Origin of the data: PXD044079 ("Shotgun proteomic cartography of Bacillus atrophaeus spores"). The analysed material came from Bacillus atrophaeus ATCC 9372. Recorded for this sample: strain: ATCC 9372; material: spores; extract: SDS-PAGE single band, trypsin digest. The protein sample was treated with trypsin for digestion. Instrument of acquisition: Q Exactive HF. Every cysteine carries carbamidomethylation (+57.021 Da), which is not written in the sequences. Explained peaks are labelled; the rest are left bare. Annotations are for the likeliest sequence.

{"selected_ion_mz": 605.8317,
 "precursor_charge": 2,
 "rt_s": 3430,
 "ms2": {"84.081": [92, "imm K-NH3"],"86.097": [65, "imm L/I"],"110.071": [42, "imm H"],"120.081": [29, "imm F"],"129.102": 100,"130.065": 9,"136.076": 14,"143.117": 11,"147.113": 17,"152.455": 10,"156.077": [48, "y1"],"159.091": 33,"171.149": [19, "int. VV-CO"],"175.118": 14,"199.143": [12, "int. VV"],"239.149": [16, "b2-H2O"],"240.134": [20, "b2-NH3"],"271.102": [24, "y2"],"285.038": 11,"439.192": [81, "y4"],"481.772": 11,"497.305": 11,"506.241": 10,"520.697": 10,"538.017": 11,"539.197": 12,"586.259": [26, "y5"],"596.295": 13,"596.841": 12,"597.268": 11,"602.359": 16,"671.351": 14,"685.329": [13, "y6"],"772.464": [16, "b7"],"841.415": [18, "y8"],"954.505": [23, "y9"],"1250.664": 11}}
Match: KQIGVVFPADH (prob. 99%)
PTMs: none
Formula: C56H87N15O15
Protein match: Enzyme involved in biofilm formation (BATR1942_13405, A0ABM5M0D0)
Organism: Bacillus atrophaeus
Residues the ladder does not order: K1-Q2, G4-V5, P8-A9